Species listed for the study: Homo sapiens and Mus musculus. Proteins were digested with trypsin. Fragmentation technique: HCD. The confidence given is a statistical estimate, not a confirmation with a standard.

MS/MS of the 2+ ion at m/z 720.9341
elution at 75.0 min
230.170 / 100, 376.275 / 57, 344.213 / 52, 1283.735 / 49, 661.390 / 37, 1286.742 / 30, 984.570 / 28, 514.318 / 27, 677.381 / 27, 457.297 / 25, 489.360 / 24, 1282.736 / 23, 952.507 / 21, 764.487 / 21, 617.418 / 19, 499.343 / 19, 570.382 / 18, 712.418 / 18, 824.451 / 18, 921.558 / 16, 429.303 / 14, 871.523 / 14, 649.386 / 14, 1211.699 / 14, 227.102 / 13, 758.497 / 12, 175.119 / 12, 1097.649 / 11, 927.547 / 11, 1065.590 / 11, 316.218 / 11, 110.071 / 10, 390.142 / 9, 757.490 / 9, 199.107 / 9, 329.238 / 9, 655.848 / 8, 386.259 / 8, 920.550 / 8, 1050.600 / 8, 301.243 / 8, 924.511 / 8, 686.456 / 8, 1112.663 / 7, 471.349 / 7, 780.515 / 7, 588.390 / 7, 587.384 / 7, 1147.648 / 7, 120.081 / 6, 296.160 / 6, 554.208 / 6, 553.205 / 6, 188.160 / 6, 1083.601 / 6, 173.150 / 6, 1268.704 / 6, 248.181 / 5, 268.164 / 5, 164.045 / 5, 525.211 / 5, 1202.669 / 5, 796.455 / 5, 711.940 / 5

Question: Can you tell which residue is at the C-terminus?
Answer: Lysine, symbol K.

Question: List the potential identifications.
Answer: (+229.16)-NLGYFQLK(+229.16)
Estimated confidence: high

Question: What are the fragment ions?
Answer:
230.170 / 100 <whole tag>, 376.275 / 57 <y1>, 344.213 / 52 <b1>, 1283.735 / 49 <?>, 661.390 / 37 <?>, 1286.742 / 30 <?>, 984.570 / 28 <y6>, 514.318 / 27 <b3>, 677.381 / 27 <b4>, 457.297 / 25 <b2>, 489.360 / 24 <y2>, 1282.736 / 23 <?>, 952.507 / 21 <b6>, 764.487 / 21 <y4>, 617.418 / 19 <y3>, 499.343 / 19 <?>, 570.382 / 18 <?>, 712.418 / 18 <precursor-NH3²⁺>, 824.451 / 18 <b5>, 921.558 / 16 <?>, 429.303 / 14 <a2>, 871.523 / 14 <?>, 649.386 / 14 <a4>, 1211.699 / 14 <?>, 227.102 / 13 <?>, 758.497 / 12 <?>, 175.119 / 12 <?>, 1097.649 / 11 <y7>, 927.547 / 11 <y5>, 1065.590 / 11 <b7>, 316.218 / 11 <a1>, 110.071 / 10 <?>, 390.142 / 9 <?>, 757.490 / 9 <?>, 199.107 / 9 <?>, 329.238 / 9 <?>, 655.848 / 8 <?>, 386.259 / 8 <?>, 920.550 / 8 <?>, 1050.600 / 8 <?>, 301.243 / 8 <?>, 924.511 / 8 <a6>, 686.456 / 8 <?>, 1112.663 / 7 <?>, 471.349 / 7 <y2-H2O>, 780.515 / 7 <?>, 588.390 / 7 <?>, 587.384 / 7 <?>, 1147.648 / 7 <?>, 120.081 / 6 <imm F>, 296.160 / 6 <?>, 554.208 / 6 <?>, 553.205 / 6 <?>, 188.160 / 6 <?>, 1083.601 / 6 <?>, 173.150 / 6 <?>, 1268.704 / 6 <?>, 248.181 / 5 <?>, 268.164 / 5 <?>, 164.045 / 5 <?>, 525.211 / 5 <?>, 1202.669 / 5 <?>, 796.455 / 5 <a5>, 711.940 / 5 <?>

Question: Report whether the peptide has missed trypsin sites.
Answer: Count: 0.

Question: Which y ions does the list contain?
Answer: y1, y2, y3, y4, y5, y6 and y7.